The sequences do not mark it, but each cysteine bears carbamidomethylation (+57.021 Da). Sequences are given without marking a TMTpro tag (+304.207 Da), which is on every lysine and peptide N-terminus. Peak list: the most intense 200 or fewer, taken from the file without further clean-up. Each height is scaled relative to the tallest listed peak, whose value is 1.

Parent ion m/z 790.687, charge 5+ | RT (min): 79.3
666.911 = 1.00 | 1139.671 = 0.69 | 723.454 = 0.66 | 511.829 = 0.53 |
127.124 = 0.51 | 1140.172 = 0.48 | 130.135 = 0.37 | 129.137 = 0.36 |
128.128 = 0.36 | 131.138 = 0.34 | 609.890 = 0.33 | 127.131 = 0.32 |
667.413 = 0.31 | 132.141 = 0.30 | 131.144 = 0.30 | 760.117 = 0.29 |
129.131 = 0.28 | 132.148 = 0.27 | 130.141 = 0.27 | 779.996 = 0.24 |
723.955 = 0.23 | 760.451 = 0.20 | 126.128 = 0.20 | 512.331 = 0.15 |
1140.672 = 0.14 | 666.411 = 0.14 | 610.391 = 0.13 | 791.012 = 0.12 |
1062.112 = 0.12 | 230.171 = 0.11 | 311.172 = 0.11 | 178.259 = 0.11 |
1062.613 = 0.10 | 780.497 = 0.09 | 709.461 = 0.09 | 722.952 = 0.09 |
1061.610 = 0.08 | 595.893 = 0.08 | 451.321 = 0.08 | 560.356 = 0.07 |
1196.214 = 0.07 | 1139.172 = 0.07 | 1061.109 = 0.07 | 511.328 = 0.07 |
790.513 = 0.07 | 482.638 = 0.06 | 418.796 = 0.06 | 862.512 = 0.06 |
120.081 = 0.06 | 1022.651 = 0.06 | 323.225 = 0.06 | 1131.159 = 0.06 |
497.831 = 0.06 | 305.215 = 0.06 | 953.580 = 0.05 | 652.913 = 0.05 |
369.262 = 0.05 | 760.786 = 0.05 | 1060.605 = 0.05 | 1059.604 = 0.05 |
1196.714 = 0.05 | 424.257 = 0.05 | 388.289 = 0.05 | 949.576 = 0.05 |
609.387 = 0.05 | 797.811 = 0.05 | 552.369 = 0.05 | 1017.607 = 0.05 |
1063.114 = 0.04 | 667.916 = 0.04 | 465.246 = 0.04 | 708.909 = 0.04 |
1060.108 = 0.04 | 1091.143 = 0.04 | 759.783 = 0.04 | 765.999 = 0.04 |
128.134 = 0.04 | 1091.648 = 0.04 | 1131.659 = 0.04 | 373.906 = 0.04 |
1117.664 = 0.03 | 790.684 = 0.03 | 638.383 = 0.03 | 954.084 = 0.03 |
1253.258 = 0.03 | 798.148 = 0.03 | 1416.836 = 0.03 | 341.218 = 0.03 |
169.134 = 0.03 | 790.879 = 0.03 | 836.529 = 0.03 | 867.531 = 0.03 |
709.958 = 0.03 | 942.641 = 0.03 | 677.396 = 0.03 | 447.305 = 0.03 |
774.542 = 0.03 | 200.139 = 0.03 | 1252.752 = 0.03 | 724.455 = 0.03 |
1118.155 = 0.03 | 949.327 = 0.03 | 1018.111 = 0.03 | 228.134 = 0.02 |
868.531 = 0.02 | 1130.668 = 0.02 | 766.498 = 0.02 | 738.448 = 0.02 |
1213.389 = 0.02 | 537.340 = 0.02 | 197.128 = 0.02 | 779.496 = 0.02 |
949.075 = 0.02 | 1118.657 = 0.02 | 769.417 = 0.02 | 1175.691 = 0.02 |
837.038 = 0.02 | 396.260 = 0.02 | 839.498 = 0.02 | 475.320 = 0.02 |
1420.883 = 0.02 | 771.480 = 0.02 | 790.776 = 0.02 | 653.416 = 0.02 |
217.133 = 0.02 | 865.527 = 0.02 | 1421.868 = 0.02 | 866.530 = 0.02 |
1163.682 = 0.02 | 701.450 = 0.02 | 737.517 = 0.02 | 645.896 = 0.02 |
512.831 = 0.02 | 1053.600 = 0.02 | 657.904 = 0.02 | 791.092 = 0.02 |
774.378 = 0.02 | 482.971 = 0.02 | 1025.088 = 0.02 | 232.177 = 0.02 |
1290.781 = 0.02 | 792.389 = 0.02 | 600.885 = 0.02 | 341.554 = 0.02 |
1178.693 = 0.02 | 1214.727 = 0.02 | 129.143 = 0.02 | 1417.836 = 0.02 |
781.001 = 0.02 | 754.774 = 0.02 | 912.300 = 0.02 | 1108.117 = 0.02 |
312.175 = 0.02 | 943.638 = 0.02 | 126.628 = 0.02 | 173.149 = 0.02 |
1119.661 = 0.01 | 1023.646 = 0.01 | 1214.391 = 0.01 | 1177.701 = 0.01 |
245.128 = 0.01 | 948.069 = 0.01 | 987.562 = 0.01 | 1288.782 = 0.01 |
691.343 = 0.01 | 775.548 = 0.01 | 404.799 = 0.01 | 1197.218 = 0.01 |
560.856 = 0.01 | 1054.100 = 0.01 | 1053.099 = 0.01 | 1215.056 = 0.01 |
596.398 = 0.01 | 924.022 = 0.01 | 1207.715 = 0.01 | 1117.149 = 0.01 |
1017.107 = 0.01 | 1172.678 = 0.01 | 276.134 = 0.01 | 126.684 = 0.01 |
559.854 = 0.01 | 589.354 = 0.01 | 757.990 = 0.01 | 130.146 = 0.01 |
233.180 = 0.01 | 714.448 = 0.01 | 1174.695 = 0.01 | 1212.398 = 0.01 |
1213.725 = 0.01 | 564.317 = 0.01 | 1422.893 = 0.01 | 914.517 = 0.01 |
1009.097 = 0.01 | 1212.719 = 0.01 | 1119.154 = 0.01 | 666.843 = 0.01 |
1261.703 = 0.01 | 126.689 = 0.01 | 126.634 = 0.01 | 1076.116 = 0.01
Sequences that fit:
1. KVGEPVNLLIPFQGKPRPQVTWTK, near certain
Modified residues: only the fixed ones
Molecular formula: C160[13C]28H306N38[15N]8O44
Calculated monoisotopic mass: 3948.3823 Da
Share of listed intensity explained: 76%
Taxon: Mus musculus
Precursor neutral mass: 3948.399 Da
Annotated peaks:
120.081,F immonium
126.128,reporter
127.124,reporter
127.131,reporter
128.128,reporter
128.134,reporter
129.131,reporter
129.137,reporter
129.143,reporter
130.135,reporter
130.141,reporter
130.146,reporter
131.138,reporter
131.144,reporter
132.141,reporter
132.148,reporter
169.134,internal-PV-CO
197.128,internal-PV
200.139,internal-NL-CO
217.133,internal-PF-CO
228.134,internal-NL
245.128,internal-PF
276.134,internal-FQ
305.215,whole tag
311.172,internal-PVN
312.175,internal-PVN isotope
341.218,internal-NLL
369.262,b1^2
418.796,b2^2
424.257,internal-PVNL
447.305,b3^2
451.321,y1
511.829,b4^2
512.331,b4^2 isotope
512.831,b4^2 2nd isotope
537.340,internal-PVNLL
552.369,y2
560.356,b5^2
560.856,b5^2 isotope
600.885,b6-H2O^2
609.890,b6^2
610.391,b6^2 isotope
657.904,b7-H2O^2
666.911,b7^2
667.413,b7^2 isotope
667.916,b7^2 2nd isotope
714.448,b8-H2O^2
723.454,b8^2
723.955,b8^2 isotope
724.455,b8^2 2nd isotope
737.517,b1
738.448,y3
760.117,y14^3
760.451,y14^3 isotope
760.786,y14^3 2nd isotope
771.480,b9-NH3^2
779.996,b9^2
780.497,b9^2 isotope
781.001,b9^2 2nd isotope
790.684,prec^5
790.879,prec^5 isotope
797.811,y15^3
798.148,y15^3 isotope
839.498,y4
862.512,internal-PFQGK
953.580,y11^2
954.084,y11^2 isotope
1009.097,y12-NH3^2
1017.607,y12^2
1018.111,y12^2 isotope
1022.651,b4
1023.646,b4 isotope
1091.143,y13^2
1091.648,y13^2 isotope
1130.668,y14-H2O^2
1131.159,y14-NH3^2
1131.659,y14-NH3^2 isotope
1139.671,y14^2
1140.172,y14^2 isotope
1140.672,y14^2 2nd isotope
1163.682,y7
1196.214,y15^2
1196.714,y15^2 isotope
1197.218,y15^2 2nd isotope
1252.752,y16^2
1253.258,y16^2 isotope
1416.836,y9
1417.836,y9 isotope

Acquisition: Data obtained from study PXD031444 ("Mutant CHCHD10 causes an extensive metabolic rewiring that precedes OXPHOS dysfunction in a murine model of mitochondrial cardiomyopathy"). The sample material stems from Mus musculus. Heart tissue was minced, homogenized and lysed in 9 M urea, 50 mM Tris pH 8 with phosphatase and protease inhibitors. LC-MS/MS was run on an Orbitrap Fusion Lumos. Sample conditions: material: heart. Protease for the digest: trypsin. Instrument: Orbitrap Fusion Lumos; fragmentation: HCD.